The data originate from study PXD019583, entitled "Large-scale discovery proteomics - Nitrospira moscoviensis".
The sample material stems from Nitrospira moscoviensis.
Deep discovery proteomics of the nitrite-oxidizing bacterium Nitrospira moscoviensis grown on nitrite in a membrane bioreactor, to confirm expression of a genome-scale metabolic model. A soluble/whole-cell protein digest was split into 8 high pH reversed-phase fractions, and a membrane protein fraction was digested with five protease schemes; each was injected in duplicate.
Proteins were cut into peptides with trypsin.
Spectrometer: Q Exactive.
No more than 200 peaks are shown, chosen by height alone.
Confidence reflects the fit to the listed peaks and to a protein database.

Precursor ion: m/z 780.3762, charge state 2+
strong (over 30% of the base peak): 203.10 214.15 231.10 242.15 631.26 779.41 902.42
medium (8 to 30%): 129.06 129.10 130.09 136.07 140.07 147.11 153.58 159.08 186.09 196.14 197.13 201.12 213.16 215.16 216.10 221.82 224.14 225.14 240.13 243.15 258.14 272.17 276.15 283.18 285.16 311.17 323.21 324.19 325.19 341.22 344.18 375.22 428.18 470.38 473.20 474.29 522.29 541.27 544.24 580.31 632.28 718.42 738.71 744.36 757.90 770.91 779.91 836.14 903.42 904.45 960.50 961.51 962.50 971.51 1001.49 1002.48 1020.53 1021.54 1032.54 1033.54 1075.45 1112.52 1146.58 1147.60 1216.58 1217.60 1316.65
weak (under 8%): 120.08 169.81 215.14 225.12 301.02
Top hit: TEISQVGTISAN(-nh3)NDK (prob. 40%) / TEISQVGTISANN(-nh3)DK (prob. 35%)
The site of the modification is ambiguous.
Precursor neutral mass: 1558.738 Da
Assignments for the first candidate: 129.10 = y1-18; 130.09 = y1-17; 147.11 = y1; 203.10 = a2; 231.10 = b2; 240.13 = internal VGT-18; 258.14 = internal VGT; 285.16 = internal QVG; 344.18 = b3; 473.20 = y4; 541.27 = b5-18; 544.24 = y5; 631.26 = y6; 744.36 = y7; 902.42 = y9; 903.42 = y9 iso1; 1001.49 = y10; 1002.48 = y10 iso1; 1112.52 = y11-17; 1216.58 = y12